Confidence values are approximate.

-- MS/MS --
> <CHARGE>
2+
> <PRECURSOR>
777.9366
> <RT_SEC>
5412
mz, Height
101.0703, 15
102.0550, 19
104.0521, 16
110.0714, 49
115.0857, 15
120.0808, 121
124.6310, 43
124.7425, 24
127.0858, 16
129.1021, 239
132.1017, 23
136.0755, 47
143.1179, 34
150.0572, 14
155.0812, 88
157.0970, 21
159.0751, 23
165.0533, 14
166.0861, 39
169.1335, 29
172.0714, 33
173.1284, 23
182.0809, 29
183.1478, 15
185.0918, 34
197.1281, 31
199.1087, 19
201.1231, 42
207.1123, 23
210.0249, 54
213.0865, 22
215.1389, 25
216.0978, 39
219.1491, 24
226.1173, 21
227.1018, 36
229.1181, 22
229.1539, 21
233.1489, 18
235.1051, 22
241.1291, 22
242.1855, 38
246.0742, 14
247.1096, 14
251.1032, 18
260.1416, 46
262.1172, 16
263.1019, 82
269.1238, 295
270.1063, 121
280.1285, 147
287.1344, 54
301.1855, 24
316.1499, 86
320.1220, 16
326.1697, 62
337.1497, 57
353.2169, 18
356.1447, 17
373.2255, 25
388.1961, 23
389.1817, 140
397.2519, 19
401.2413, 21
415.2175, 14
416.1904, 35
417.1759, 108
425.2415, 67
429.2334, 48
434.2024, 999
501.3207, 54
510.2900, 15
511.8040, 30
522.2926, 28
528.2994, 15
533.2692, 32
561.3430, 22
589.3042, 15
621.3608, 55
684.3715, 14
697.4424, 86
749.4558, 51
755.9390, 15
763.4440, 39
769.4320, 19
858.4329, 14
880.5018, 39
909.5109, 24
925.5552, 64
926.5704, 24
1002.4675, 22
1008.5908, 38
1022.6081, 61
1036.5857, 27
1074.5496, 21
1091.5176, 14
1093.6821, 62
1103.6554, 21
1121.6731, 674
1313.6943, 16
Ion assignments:
166.0861,y1
280.1285,y2
337.1497,y3
434.2024,y4
533.2692,y5
858.4329,y8
1313.6943,y12
242.1855,b2
373.2255,b3
501.3207,b4
697.4424,b6
1022.6081,b9
511.8040,b9^2
1121.6731,b10
561.3430,b10^2
262.1172,y2-18
263.1019,y2-17
320.1220,y3-17
416.1904,y4-18
417.1759,y4-17
1103.6554,b10-18
1093.6821,a10
127.0858,PG-28 internal
155.0812,PG internal
169.1335,PV-28 internal
172.0714,GN internal
185.0918,PD-28 internal
197.1281,PV internal
201.1231,DL-28 internal
213.0865,PD internal
229.1181,DL internal
260.1416,KM internal
269.1238,PGN internal
326.1697,PDL internal
425.2415,VPDL internal
522.2926,PVPDL internal
621.3608,PVPDLV internal
104.0521,immonium M
120.0808,immonium F
Rank 1: IKMKPVPDLVPGNF, 0.98
Formula: C73H119N17O18S | Calculated mass: 1553.8640 Da | Error: -3.4 ppm | Explained intensity: 64% | Backbone bonds with an ion: 9 of 13 | Protein match: Fibrinogen alpha chain (FGA, P02671) | Protein positions: 224-237 | Organism: Homo sapiens | Observed mass: 1553.859 Da

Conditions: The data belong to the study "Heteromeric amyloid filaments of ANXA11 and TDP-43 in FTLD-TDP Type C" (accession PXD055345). Origin (species): Homo sapiens. Sarkosyl-insoluble filaments, HFIP disassembly, urea, reduction/alkylation, chymotrypsin digestion, STAGE-tip fractionation (5-60% MeCN), nanoLC C18, Q Exactive Plus, DDA top15. Sample details: material: prefrontal cortex, sarkosyl-insoluble filament extract; clinical group: FTLD-TDP type C; extract: sarkosyl-insoluble, chymotrypsin digest; fraction: 4. The proteins underwent chymotrypsin digestion. Acquired on Q Exactive Plus with HCD.